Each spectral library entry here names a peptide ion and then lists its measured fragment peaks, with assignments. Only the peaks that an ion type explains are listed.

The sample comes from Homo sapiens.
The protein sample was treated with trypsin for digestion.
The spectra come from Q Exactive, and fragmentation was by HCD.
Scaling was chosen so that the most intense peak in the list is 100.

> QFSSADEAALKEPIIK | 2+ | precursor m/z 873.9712
"120.08","18" [imm F]
"129.10","46" [y1-H2O]
"130.09","15" [y1-NH3]
"147.11","35" [y1]
"248.14","57" [a2]
"259.11","15" [b2-NH3]
"260.20","39" [y2]
"276.14","43" [b2]
"346.14","15" [b3-NH3]
"470.34","72" [y4]
"556.34","15" [y10²⁺]
"581.37","28" [y5-H2O]
"599.38","28" [y5]
"613.86","23" [y11²⁺]
"618.26","22" [b6-H2O]
"727.48","29" [y6]
"736.40","18" [y14²⁺]
"840.57","20" [y7]
"864.97","80" [precursor-H2O²⁺]
"865.46","100" [precursor-NH3²⁺]
"911.60","27" [y8]
"1111.69","36" [y10]
"1226.70","63" [y11]
"1260.59","25" [b12-NH3]
"1297.76","19" [y12]
"1384.77","27" [y13]
"1471.80","49" [y14]
Estimated confidence: 0.99

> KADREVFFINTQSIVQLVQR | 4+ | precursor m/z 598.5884
"120.08","43" [imm F]
"175.12","22" [y1]
"228.14","18" [internal IN]
"303.18","16" [y2]
"402.25","20" [y3]
"423.73","11" [b7²⁺]
"497.26","17" [b8²⁺]
"515.33","36" [y4]
"553.81","20" [b9²⁺]
"610.83","21" [b10²⁺]
"611.33","28" [b10²⁺ M+1]
"643.40","92" [y5]
"652.85","16" [b11-NH3²⁺]
"661.35","14" [b11²⁺]
"742.46","100" [y6]
"759.90","30" [b13-H2O²⁺]
"768.89","19" [b13²⁺]
"855.56","17" [y7]
"942.58","39" [y8]
"993.52","18" [b8]
"1106.60","13" [b9]
Estimated confidence: 0.99

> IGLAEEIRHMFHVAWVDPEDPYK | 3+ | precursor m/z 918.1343
"110.07","43" [imm H]
"120.08","13" [imm F]
"129.10","15" [y1-H2O]
"130.09","9" [y1-NH3]
"136.08","13" [imm Y]
"147.11","20" [y1]
"171.11","9" [b2]
"233.13","11" [internal PY-CO]
"261.13","13" [internal PY]
"310.18","13" [y2]
"342.13","15" [internal DPE]
"407.23","79" [y3]
"457.16","9" [internal DPED]
"522.26","16" [y4]
"575.81","12" [b10²⁺]
"649.35","10" [b11²⁺]
"649.85","12" [b11²⁺ M+1]
"717.87","73" [b12²⁺]
"748.35","100" [y6]
"767.41","46" [b13²⁺]
"802.93","47" [b14²⁺]
"863.38","22" [y7]
"895.97","17" [b15²⁺]
"945.51","14" [b16²⁺]
"962.45","19" [y8]
"1003.02","52" [b17²⁺]
"1019.56","9" [b9]
"1051.54","6" [b18²⁺]
"1148.54","31" [y9]
"1150.60","19" [b10]
"1173.58","34" [b20²⁺]
"1219.57","54" [y10]
"1235.10","8" [y20²⁺]
"1297.67","40" [b11]
"1318.64","19" [y11]
"1320.12","6" [y22²⁺]
"1434.72","7" [b12]
Estimated confidence: 0.90